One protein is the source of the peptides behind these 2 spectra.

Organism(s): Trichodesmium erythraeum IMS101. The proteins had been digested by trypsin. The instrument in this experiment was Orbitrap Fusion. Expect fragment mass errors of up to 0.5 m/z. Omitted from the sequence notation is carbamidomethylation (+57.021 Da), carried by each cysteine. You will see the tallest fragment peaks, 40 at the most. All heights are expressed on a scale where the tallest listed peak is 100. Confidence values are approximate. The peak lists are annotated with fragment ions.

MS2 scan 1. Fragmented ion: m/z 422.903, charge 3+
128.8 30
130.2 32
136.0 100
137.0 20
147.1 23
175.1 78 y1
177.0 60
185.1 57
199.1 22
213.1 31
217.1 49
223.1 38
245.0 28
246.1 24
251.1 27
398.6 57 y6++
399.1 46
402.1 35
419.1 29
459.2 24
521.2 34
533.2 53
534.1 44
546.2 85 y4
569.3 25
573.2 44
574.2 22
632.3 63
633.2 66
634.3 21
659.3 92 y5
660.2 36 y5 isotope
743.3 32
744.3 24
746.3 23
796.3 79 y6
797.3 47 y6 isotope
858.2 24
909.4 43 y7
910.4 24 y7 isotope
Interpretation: IPFLHINQER
Certainty: very strong

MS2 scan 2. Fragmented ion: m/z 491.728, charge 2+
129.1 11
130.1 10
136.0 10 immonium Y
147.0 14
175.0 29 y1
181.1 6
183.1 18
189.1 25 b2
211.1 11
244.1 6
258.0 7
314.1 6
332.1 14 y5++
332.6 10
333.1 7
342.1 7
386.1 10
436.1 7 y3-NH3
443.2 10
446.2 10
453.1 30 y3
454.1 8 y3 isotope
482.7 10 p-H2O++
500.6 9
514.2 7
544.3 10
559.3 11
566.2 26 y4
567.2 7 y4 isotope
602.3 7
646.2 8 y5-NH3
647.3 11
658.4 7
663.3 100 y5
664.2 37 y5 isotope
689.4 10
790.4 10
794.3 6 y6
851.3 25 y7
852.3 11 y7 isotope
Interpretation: MGMPIYDR
Certainty: very strong

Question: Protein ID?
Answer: Nitrogenase iron-molybdenum cofactor biosynthesis protein NifE (nifEN, Q9KJL7).

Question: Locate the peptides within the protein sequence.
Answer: IPFLHINQER (412-421), MGMPIYDR (884-891).

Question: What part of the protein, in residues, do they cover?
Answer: 18 of the 936 residues, or 2%.